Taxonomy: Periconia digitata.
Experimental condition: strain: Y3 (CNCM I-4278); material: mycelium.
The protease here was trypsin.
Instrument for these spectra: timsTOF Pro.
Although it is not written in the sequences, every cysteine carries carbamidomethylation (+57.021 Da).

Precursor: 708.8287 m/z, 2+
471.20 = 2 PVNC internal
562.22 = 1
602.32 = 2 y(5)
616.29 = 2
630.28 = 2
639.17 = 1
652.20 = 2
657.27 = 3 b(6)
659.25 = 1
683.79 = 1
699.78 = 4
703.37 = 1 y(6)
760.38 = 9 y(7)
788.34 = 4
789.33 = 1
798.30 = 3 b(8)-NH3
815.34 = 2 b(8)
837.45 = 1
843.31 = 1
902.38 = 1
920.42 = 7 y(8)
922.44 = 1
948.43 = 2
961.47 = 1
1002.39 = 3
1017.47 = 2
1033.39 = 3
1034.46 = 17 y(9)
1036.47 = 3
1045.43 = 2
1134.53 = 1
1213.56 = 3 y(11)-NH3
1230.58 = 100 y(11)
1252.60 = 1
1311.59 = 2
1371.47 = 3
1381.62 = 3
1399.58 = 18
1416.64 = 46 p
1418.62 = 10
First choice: DAPVNCGTGEQLR
Probability: 0.99
Monoisotopic mass: 1415.6463 Da
Mass error: -2.5 ppm
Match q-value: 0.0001
Protein: Uncharacterized protein (PDIGIT_LOCUS8521, A0A9W4UGS9)
Organism: Periconia digitata
Measured neutral mass: 1415.643 Da
Order not fixed by the main ion series: D1-A2, P3-V4, G9-R13